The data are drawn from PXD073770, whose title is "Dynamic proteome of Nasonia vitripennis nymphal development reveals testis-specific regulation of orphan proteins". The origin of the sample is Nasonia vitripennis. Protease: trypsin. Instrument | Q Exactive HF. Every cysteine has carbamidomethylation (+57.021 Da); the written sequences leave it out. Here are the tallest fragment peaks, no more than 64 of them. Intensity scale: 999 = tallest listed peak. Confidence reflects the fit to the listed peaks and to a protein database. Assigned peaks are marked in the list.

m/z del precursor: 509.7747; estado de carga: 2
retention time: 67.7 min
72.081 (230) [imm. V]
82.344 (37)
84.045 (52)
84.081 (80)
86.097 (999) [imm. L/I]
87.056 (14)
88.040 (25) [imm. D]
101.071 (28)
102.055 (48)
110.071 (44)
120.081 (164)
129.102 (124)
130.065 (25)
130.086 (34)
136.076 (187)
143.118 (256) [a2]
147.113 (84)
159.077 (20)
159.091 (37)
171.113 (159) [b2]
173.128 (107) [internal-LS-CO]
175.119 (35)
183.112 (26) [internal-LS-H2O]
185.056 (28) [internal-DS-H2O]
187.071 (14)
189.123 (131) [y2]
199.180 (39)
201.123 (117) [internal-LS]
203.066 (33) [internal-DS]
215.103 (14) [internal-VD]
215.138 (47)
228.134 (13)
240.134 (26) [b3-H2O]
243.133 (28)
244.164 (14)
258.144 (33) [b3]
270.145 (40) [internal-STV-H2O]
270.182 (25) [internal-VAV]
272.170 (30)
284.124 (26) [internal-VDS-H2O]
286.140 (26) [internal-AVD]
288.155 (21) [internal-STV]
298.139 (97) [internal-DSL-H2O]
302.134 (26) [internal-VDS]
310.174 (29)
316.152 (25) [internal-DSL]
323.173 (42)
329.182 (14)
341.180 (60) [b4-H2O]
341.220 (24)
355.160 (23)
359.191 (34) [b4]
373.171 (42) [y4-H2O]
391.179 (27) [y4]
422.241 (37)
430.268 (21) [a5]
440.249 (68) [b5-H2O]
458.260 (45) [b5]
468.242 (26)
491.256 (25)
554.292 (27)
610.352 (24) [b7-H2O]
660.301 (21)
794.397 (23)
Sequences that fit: {"GLSTVAVDSLG": 0.99}
Chemical formula: C43H75N11O17
Backbone bonds with an ion: 6 of 10
Observed mass: 1017.535 Da
Stretches of unproven order: G1-L2, A6-V7, D8-S9, L10-G11